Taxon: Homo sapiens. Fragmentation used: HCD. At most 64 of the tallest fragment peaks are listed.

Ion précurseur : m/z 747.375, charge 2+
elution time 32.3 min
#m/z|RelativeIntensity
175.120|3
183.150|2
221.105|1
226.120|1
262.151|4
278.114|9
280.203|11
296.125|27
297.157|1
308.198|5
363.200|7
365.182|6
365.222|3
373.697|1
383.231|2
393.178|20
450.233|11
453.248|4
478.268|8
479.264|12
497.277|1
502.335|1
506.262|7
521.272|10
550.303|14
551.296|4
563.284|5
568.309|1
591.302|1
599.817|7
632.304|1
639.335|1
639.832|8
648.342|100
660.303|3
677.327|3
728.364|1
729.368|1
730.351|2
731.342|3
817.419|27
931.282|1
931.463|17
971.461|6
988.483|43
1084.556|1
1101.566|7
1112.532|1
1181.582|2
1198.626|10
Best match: [-17.0265]-QSPPLGNAPQASTSR (confidence 0.99)
Modifications: cyclisation to pyroglutamate on the N-terminus | Chemical formula: C62H100N20O23 | Backbone bonds with an ion: 12 of 14 | From protein: KN motif and ankyrin repeat domain-containing protein 4 (KANK4, Q5T7N3) | Location: 108-122 | Species: Homo sapiens | Neutral mass: 1492.735 Da
Marked peaks: 648.342 -> y13²⁺ | 988.483 -> y10 | 296.125 -> b3 | 817.419 -> y8 | 393.178 -> b4 | 931.463 -> y9 | 550.303 -> internal-PPLGNA | 479.264 -> internal-PPLGN | 450.233 -> y4 | 1198.626 -> y12 | 521.272 -> y5 | 278.114 -> b3-H2O | 639.832 -> y13-NH3²⁺ | 478.268 -> a5 | 506.262 -> b5 | 599.817 -> y12²⁺ | 363.200 -> y3 | 1101.566 -> y11 | 365.182 -> y7-NH3²⁺ | 971.461 -> y10-NH3 | 563.284 -> b6 | 308.198 -> internal-PPL | 453.248 -> internal-PLGNA | 262.151 -> y2 | 660.303 -> b7-NH3 | 731.342 -> b8-NH3 | 677.327 -> b7 | 175.120 -> y1 | 365.222 -> internal-PPLG | 730.351 -> b8-H2O | 591.302 -> y12-NH3²⁺ | 373.697 -> y7²⁺ | 632.304 -> y6-NH3 | 226.120 -> internal-PQ | 639.335 -> y13-H2O²⁺ | 297.157 -> internal-APQ | 728.364 -> y7-H2O